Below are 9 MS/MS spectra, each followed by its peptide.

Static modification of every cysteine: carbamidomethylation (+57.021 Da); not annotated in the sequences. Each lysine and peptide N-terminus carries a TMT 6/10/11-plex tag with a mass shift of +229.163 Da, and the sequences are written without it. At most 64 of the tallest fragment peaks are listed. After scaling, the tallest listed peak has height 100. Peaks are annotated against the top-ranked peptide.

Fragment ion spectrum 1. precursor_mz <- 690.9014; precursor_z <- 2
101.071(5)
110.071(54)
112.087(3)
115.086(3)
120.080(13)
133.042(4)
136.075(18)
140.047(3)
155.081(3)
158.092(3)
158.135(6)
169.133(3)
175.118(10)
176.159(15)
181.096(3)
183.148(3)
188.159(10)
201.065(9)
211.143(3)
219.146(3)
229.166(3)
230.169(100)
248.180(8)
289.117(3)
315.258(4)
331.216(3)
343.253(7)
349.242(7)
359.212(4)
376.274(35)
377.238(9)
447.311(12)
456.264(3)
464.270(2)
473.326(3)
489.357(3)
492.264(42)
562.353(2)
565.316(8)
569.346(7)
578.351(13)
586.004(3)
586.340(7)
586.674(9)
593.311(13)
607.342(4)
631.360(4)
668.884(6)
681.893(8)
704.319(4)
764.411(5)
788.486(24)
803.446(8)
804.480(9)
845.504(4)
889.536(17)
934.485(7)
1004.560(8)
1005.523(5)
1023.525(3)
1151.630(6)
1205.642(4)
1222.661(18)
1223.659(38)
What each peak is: {"230.169": "tag ion", "492.264": "b2", "376.274": "y1", "788.486": "y5", "889.536": "y6", "120.080": "F immonium", "593.311": "b3", "578.351": "y3", "447.311": "y2", "377.238": "b1", "681.893": "parent-H2O^2", "803.446": "b5", "565.316": "a3", "1004.560": "y7", "349.242": "a1", "934.485": "b6", "1005.523": "b7", "464.270": "a2"}
Match: FDTPIMAK
Match confidence: 0.99
From protein: Fibronectin type-III domain-containing protein (NEMVEDRAFT_v1g242265, A7S1W3) | Species: Nematostella vectensis | Stretches of unproven order: P4-I5

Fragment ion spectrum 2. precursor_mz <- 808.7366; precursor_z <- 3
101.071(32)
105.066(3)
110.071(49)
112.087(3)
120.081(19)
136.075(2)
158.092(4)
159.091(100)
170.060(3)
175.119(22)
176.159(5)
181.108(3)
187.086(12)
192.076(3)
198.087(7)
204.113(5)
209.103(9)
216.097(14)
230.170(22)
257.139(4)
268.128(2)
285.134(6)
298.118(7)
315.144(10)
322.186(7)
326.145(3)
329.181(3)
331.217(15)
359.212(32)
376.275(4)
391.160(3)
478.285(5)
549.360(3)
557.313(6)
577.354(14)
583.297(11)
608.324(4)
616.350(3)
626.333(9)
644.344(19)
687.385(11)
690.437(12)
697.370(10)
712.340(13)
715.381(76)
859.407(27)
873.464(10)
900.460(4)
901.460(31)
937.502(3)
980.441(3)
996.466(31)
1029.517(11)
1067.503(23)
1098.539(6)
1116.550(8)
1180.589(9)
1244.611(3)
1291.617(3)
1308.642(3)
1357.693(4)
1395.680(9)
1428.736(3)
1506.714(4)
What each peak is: {"159.091": "W immonium", "715.381": "b5", "110.071": "H immonium", "101.071": "Q immonium", "359.212": "b1", "996.466": "y7", "901.460": "b6", "859.407": "y6", "1067.503": "y8", "230.170": "tag ion", "175.119": "y1", "644.344": "b4", "120.081": "F immonium", "331.217": "a1", "216.097": "int(QS)", "712.340": "y5", "687.385": "a5", "1029.517": "b7", "583.297": "y4", "315.144": "int(WQ)", "873.464": "a6", "697.370": "b5-H2O", "1180.589": "y9", "209.103": "int(AH)", "626.333": "b4-H2O", "1395.680": "y11", "1116.550": "b8", "322.186": "y2", "198.087": "int(QS-H2O)", "285.134": "int(HF)", "557.313": "b3", "1098.539": "b8-H2O", "158.092": "y1-NH3", "1357.693": "b10", "257.139": "int(HF-CO)", "1506.714": "y12-NH3", "181.108": "int(AH-CO)", "1244.611": "b9", "391.160": "int(FEN)", "616.350": "a4", "1291.617": "y10-NH3", "112.087": "R-NH3 immonium", "329.181": "int(SQL)", "1308.642": "y10", "1428.736": "b11"}
Match: EPTSAWQSQLAHFENFFR
Match confidence: 0.99
From protein: Protein unc-79 homolog (NEMVEDRAFT_v1g217995, A7SV85) | Species: Nematostella vectensis | Stretches of unproven order: P2-T3, N15-F16

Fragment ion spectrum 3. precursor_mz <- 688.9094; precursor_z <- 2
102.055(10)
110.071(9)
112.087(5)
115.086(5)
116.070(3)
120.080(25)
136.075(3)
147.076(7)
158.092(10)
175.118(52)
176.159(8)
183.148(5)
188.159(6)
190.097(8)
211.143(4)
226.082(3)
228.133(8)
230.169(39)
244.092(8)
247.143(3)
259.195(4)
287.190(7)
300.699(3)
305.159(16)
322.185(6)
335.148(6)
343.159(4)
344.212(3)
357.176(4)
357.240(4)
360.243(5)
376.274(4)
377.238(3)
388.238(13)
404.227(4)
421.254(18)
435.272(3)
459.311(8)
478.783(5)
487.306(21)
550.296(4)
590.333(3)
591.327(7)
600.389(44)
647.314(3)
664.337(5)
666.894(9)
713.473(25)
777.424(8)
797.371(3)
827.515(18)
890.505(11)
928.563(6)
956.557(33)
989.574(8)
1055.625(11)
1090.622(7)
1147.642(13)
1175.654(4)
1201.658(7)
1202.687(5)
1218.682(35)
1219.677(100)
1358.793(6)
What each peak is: {"175.118": "y1", "600.389": "b4", "230.169": "tag ion", "956.557": "b7", "713.473": "b5", "120.080": "F immonium", "487.306": "b3", "827.515": "b6", "421.254": "y3", "305.159": "y2-NH3", "388.238": "b2", "890.505": "y7", "1055.625": "b8", "158.092": "y1-NH3", "102.055": "E immonium", "459.311": "a3", "989.574": "y8", "244.092": "int(NE)", "777.424": "y6", "228.133": "int(LN)", "1090.622": "y9", "287.190": "b1", "928.563": "a7", "322.185": "y2", "112.087": "R-NH3 immonium", "360.243": "a2", "1202.687": "b9", "664.337": "y5", "550.296": "y4", "357.176": "int(LNE)", "259.195": "a1", "343.159": "int(NEV)", "404.227": "y3-NH3", "226.082": "int(NE-H2O)", "247.143": "int(VF)", "647.314": "y5-NH3"}
Match: GTVLLNEVFR
Match confidence: 0.99
From protein: protein-tyrosine-phosphatase (NEMVEDRAFT_v1g182236, A7RUW8) | Species: Nematostella vectensis | Stretches of unproven order: none

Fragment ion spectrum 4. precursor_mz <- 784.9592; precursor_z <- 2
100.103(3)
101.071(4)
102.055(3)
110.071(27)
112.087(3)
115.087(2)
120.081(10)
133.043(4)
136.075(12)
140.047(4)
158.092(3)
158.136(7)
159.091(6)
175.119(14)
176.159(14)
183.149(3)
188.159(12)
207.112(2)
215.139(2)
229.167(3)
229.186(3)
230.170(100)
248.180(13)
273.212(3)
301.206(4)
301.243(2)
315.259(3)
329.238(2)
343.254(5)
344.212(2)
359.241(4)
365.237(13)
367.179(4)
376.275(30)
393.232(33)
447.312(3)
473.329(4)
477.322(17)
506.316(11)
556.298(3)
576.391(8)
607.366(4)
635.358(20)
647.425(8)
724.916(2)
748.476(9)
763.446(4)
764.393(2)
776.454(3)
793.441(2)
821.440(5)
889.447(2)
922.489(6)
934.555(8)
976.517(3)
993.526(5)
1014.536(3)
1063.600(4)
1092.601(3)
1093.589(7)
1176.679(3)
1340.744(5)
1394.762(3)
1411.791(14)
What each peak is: {"230.170": "tag ion", "393.232": "b1", "376.275": "y1", "635.358": "b3", "477.322": "y2", "365.237": "a1", "136.075": "Y immonium", "506.316": "b2", "748.476": "y5", "647.425": "y4", "576.391": "y3", "934.555": "y6", "159.091": "W immonium", "922.489": "b5", "993.526": "b6", "821.440": "b4", "607.366": "a3", "1063.600": "y7", "1176.679": "y8", "102.055": "E immonium", "1092.601": "b7", "793.441": "a4"}
Match: YLEWTAVTK
Match confidence: 0.99
From protein: U3 small nucleolar RNA-associated protein 6 homolog (NEMVEDRAFT_v1g245237, A7SH38) | Species: Nematostella vectensis | Stretches of unproven order: none

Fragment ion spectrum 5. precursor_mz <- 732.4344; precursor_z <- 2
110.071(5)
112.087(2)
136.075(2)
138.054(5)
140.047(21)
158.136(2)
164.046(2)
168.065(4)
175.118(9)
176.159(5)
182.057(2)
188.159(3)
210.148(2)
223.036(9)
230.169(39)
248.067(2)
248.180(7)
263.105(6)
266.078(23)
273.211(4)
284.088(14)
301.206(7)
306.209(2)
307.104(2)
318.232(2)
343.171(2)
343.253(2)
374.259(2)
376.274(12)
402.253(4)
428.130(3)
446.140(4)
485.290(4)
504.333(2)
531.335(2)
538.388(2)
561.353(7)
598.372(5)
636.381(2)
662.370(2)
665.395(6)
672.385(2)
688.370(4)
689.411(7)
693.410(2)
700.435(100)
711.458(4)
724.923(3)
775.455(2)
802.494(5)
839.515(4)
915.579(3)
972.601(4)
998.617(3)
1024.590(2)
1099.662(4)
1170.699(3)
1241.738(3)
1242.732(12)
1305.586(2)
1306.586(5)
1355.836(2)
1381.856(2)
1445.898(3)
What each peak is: {"700.435": "parent-CH4SO^2", "230.169": "tag ion", "376.274": "y1", "301.206": "b1", "561.353": "y3", "689.411": "y4", "598.372": "b4-CH4SO", "802.494": "y5", "402.253": "b2", "273.211": "a1", "711.458": "b5-CH4SO", "839.515": "b6-CH4SO", "1099.662": "y8-CH4SO", "485.290": "b3-CH4SO", "998.617": "y7-CH4SO", "915.579": "y6", "504.333": "y2", "374.259": "a2", "662.370": "b4", "1024.590": "b8-CH4SO", "672.385": "y4-NH3", "775.455": "b5"}
Match: ATM[Oxidation]LLQGQK
Match confidence: 0.90
From protein: Epimerase family protein SDR39U1 (NEMVEDRAFT_v1g161857, A7RRE4) | Species: Nematostella vectensis | Stretches of unproven order: none

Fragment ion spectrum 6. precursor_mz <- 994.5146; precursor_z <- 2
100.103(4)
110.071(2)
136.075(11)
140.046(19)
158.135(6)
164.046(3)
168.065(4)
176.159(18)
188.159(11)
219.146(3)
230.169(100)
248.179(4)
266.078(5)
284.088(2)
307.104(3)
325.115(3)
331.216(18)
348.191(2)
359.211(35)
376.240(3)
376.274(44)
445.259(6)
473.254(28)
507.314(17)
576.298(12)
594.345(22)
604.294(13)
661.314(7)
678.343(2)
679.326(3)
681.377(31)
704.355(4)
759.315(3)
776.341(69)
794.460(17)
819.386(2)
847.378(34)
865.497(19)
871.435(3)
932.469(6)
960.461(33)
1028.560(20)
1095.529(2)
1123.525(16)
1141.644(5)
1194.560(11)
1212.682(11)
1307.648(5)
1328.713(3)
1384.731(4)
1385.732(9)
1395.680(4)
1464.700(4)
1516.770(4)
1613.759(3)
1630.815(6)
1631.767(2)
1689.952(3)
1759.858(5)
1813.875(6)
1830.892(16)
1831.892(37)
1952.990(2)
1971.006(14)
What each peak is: {"230.169": "tag ion", "776.341": "b5", "376.274": "y1", "359.211": "b1", "847.378": "b6", "960.461": "b7", "681.377": "y4", "473.254": "b2", "594.345": "y3", "1028.560": "y7", "865.497": "y6", "331.216": "a1", "507.314": "y2", "794.460": "y5", "1123.525": "b8", "604.294": "b3", "576.298": "a3", "1212.682": "y9", "1194.560": "b9", "136.075": "Y immonium", "661.314": "b4", "445.259": "a2", "932.469": "a7", "1307.648": "b10", "1141.644": "y8", "1384.731": "y11", "759.315": "b5-NH3", "819.386": "a6", "348.191": "int(AIY)", "1095.529": "a8"}
Match: ENMGDAIYALSSMK
Match confidence: 0.99
From protein: H(+)-transporting two-sector ATPase (NEMVEDRAFT_v1g246966, A7SRN1) | Species: Nematostella vectensis | Stretches of unproven order: none

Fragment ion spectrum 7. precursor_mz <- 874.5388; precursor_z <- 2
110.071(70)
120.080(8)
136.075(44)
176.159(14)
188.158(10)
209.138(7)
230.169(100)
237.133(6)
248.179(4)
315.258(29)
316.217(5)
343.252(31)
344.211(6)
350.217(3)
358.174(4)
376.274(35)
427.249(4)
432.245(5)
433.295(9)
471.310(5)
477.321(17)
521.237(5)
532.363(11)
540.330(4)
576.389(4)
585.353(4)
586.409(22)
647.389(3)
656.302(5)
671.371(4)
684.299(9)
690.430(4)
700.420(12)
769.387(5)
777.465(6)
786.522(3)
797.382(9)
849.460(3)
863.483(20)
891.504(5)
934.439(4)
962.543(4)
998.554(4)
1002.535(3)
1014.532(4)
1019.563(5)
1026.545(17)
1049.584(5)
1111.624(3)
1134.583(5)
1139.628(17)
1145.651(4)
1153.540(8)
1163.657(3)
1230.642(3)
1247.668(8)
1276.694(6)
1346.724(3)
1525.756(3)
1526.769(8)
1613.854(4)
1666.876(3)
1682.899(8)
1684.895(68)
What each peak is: {"230.169": "tag ion", "136.075": "Y immonium", "376.274": "y1", "343.252": "b1", "315.258": "a1", "586.409": "y3", "1049.584": "b7", "471.310": "b2", "962.543": "b6", "585.353": "b3", "849.460": "b5", "786.522": "y5"}
Match: LQNYTISIPIK
Match confidence: 0.99
From protein: TATA-binding protein-associated factor 172 (NEMVEDRAFT_v1g169525, A7SE43) | Species: Nematostella vectensis | Stretches of unproven order: Y4-T5, P9-I10

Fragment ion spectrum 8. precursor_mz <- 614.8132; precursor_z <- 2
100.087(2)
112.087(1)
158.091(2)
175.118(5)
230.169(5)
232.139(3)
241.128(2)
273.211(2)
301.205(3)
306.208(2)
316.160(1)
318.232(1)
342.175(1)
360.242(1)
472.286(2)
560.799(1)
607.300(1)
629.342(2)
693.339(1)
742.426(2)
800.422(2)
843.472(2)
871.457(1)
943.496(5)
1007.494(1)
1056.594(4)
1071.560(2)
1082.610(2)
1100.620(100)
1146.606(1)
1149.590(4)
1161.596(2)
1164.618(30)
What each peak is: {"175.118": "y1", "230.169": "tag ion", "301.205": "b1", "742.426": "b6-CH4SO", "629.342": "b5-CH4SO", "843.472": "b7-CH4SO", "472.286": "y4-CH4SO", "273.211": "a1", "158.091": "y1-NH3", "360.242": "a2", "693.339": "b5", "112.087": "R-NH3 immonium"}
Match: ASGM[Oxidation]TLTM[Oxidation]R
Match confidence: 0.90
From protein: Tudor domain-containing protein (NEMVEDRAFT_v1g248415, A7T0X8) | Species: Nematostella vectensis | Stretches of unproven order: S2-T5, L6-M8

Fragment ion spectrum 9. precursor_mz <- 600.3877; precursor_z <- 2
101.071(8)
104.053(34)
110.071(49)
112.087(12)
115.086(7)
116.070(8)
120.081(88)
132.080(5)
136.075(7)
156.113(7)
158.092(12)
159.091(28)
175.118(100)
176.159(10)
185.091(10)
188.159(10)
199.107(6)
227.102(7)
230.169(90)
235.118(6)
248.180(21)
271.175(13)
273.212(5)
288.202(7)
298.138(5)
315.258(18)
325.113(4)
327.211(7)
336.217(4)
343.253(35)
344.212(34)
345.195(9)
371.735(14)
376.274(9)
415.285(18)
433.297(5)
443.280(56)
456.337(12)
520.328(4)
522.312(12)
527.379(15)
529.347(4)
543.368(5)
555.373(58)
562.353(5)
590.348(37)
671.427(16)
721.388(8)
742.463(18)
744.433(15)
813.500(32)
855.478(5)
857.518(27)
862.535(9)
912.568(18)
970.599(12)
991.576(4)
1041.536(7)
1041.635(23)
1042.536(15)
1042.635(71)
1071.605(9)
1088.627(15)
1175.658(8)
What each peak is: {"175.118": "y1", "230.169": "tag ion", "343.253": "b1", "813.500": "b6", "857.518": "y8", "742.463": "b5", "315.258": "a1", "912.568": "b7", "671.427": "b4", "744.433": "y7", "271.175": "y2-NH3", "158.092": "y1-NH3", "456.337": "b2", "112.087": "R-NH3 immonium", "101.071": "Q immonium", "288.202": "y2", "543.368": "b3", "529.347": "y5"}
Match: LISQAAVLR
Match confidence: 0.99
From protein: Protein misato homolog 1 (NEMVEDRAFT_v1g247699, A7SVU0) | Species: Nematostella vectensis | Stretches of unproven order: none

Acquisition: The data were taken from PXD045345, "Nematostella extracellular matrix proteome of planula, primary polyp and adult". Derived from Nematostella vectensis. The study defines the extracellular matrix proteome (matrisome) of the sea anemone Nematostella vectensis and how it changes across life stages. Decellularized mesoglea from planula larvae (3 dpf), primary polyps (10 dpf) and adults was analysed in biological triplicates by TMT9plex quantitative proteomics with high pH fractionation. The proteins had been digested by trypsin. MS instrument: Q Exactive.